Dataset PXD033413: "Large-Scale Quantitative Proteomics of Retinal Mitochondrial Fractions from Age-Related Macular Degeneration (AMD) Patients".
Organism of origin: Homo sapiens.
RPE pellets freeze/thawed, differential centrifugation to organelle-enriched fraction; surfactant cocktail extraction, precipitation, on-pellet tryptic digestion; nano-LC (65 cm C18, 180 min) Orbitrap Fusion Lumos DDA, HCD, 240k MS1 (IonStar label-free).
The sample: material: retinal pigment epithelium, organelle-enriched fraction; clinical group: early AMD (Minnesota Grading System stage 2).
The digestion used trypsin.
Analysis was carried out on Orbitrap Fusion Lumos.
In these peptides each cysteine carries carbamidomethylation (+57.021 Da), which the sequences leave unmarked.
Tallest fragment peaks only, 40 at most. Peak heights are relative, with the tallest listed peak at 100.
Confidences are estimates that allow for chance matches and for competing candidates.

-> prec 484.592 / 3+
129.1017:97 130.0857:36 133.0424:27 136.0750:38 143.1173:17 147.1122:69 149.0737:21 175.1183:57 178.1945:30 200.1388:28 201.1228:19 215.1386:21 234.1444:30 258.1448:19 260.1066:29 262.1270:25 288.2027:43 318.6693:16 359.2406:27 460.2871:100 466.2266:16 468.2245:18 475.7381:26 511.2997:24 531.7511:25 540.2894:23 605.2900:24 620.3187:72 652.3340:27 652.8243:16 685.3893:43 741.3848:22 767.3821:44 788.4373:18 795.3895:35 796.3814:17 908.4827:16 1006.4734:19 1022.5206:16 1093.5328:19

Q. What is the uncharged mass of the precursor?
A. 1450.754 Da, calculated as (m/z − 1.00728) × 3.

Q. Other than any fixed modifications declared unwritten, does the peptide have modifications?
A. Negative.

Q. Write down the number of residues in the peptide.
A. Residues: 12.

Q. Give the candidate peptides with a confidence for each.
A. KVLQSEFCTAIR
Conf.: 99%
Close rivals: -

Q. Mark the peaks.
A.
ion	m/z
y4	460.2871
y5	620.3187
y1	175.1183
y6	767.3821
y2	288.2027
b6	685.3893
Imm-C(cam)	133.0424
y3	359.2406
b9	1093.5328

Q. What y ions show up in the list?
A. y1, y2, y3, y4, y5 and y6.

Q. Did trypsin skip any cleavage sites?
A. The enzyme failed to cut after K1, giving a count of 1.

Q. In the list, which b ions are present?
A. b6 and b9.